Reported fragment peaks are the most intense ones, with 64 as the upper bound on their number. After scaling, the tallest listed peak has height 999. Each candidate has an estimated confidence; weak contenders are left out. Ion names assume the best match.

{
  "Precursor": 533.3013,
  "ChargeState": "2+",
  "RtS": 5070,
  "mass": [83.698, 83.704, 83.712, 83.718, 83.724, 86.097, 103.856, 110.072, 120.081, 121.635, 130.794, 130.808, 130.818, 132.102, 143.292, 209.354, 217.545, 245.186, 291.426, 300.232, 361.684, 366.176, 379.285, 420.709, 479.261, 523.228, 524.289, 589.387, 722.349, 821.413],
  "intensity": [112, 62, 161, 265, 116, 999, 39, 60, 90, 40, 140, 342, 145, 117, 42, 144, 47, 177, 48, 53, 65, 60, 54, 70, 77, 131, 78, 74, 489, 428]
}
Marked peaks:
- 132.102: y1+
- 245.186: y2+
- 366.176: b3+
- 479.261: b4+
- 722.349: b6+
- 361.684: b6++
- 821.413: b7+
- 524.289: precursor-H2O++
- 86.097: imm L/I
- 110.072: imm H
Proposed peptides:
* IHDIENVLL | 99%
Modified residues: none; Molecular formula: C48H80N12O15; Calculated monoisotopic mass: 1064.5866 Da; Bonds covered: 5 of 8; Protein match: Calcitonin gene-related peptide type 1 receptor (CALCRL, Q16602); Location: 446-454

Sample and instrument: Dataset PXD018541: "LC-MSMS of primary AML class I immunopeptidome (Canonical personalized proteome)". Source organism: Homo sapiens. Enzyme: none (no digestion step). The mass spectrometer used for acquisition was Q Exactive HF.